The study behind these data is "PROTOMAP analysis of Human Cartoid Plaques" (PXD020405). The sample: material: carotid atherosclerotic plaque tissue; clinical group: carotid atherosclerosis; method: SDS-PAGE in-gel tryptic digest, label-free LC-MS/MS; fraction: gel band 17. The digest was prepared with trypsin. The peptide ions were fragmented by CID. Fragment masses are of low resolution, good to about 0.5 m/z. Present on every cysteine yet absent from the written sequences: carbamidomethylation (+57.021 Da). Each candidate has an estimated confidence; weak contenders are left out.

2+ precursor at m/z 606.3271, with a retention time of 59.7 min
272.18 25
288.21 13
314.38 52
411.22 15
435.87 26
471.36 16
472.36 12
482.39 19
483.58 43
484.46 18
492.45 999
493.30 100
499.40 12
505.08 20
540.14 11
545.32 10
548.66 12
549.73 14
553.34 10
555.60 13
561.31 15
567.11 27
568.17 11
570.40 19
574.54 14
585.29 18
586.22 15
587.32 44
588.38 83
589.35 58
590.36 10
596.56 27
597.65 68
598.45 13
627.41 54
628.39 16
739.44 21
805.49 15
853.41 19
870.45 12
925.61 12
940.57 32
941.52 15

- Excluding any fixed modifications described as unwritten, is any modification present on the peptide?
  No, none.

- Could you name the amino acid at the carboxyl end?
  Arginine [R].

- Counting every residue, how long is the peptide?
  The peptide has 11 residues.

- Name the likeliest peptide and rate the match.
  LDINEGAARPR (99%)

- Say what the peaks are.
  - 272.18: y2
- 435.87: y8^2
- 492.45: y9^2
- 627.41: y6
- 628.39: y6 M+1
- 739.44: y7-NH3
- 940.57: b9
- 941.52: b9 M+1

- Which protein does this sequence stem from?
  EF-hand domain-containing protein D1 (EFHD1, Q9BUP0), residues 63 to 73.

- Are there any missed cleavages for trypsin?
  None were missed.

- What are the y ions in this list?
  y2, y6, y8 and y9.